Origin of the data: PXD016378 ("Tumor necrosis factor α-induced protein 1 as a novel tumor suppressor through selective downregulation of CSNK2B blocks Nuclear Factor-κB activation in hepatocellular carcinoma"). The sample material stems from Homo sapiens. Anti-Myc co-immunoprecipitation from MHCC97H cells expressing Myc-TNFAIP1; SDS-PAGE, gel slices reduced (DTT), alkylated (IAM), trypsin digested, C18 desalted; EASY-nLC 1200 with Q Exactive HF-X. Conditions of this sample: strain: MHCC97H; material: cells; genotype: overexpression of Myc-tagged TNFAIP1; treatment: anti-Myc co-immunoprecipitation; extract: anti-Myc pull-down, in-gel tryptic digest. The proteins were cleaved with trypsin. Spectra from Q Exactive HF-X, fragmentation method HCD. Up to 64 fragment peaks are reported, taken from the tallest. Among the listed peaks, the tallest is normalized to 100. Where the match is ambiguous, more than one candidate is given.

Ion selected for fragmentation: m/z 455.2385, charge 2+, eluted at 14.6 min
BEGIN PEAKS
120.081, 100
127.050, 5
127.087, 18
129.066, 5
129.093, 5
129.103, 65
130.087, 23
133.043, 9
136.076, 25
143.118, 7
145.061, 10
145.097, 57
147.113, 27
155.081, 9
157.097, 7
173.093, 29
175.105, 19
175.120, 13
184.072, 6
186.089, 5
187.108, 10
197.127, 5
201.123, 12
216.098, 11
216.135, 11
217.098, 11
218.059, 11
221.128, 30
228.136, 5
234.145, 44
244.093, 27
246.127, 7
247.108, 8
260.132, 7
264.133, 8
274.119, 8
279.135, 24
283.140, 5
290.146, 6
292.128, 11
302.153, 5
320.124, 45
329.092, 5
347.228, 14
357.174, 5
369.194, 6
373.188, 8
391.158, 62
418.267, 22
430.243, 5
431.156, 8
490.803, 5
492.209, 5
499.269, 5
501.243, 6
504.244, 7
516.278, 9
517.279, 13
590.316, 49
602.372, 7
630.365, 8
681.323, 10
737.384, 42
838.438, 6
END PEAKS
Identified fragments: y1 +K at 147.113, y2 +S at 234.145, y3 +I at 347.228, y4 +A at 418.267, y5 +D(cam) at 590.316, y6 +F at 737.384, y6++ at 369.194, y7 +T at 838.438, b2 +AT at 173.093, b4 +FD(cam) at 492.209, y1-H2O at 129.103, y1-NH3 at 130.087, y2-H2O at 216.135, y4-NH3++ at 201.123, b2-H2O at 155.081, b3-H2O at 302.153, a2 at 145.097, internal D(cam)A-CO at 216.098, internal D(cam)A at 244.093, internal FD(cam)-CO at 292.128, internal FD(cam) at 320.124, internal FD(cam)AI at 504.244, immonium F at 120.081
Best match: ATFD(cam)AISK
Assignment confidence: high
Molecular formula: C40H64N10O14
Calculated monoisotopic mass: 908.4603 Da
Bonds covered: 7 of 7
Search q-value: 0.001
Taxon: Homo sapiens
Residues whose order the peaks leave open: none